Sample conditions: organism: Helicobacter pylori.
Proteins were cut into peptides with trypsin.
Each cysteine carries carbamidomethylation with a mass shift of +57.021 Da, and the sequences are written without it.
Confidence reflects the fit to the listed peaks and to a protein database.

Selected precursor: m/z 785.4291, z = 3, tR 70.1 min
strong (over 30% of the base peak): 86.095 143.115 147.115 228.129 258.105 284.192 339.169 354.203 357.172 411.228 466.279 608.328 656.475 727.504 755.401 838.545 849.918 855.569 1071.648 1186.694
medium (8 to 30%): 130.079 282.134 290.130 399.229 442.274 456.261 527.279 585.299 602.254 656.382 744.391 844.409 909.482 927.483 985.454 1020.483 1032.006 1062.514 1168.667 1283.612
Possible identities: {"GLGEIGVEQVDADDTQALVALIK": 0.90}
Mods: none | Chemical formula: C102H172N26O37 | Monoisotopic mass: 2353.2377 Da | Precursor mass error: +11.8 ppm | Explained intensity: 56% | Bonds covered: 10 of 22 | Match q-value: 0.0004 | Measured neutral mass: 2353.265 Da | Residues whose order the peaks leave open: G1-G3, I5-G6, V7-E8, Q9-A12, D14-T15, L18-I22
Fragment ions:
mz,ion
727.504,y7
228.129,b3
656.475,y6
855.569,y8
258.105,EQ internal
1186.694,y11
838.545,y8-NH3
147.115,y1
357.172,b4
755.401,b8
86.095,imm(L/I)
143.115,a2
339.169,b4-H2O
608.328,b7-H2O
1071.648,y10
399.229,EIGV internal
527.279,b6
1283.612,b13
1168.667,y11-H2O